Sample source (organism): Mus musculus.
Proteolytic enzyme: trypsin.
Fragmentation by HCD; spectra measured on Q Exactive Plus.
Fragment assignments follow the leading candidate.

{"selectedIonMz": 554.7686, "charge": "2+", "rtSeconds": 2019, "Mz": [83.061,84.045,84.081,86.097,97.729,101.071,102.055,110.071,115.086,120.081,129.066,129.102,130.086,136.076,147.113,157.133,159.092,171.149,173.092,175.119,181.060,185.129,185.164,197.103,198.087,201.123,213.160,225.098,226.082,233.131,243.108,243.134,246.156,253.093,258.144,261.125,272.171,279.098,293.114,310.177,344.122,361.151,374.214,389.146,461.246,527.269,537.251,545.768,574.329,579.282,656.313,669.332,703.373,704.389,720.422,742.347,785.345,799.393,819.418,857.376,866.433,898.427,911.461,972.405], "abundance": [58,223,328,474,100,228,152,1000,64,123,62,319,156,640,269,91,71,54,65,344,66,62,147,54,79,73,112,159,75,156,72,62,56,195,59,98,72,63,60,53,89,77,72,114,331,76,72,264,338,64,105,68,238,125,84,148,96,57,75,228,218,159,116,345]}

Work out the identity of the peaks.
175.119 -> y1 +R; 246.156 -> y2 +A; 374.214 -> y3 +Q; 461.246 -> y4 +S; 574.329 -> y5 +L; 703.373 -> y6 +E; 866.433 -> y7 +Y; 243.108 -> b2 +QN; 225.098 -> b2-H2O; 226.082 -> b2-NH3; 389.146 -> b3-NH3; 101.071 -> a1; 545.768 -> prec-H2O(2+); 84.045 -> immonium E-H2O; 86.097 -> immonium L/I; 102.055 -> immonium E; 136.076 -> immonium Y

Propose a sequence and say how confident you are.
QNYELSQAR (90%)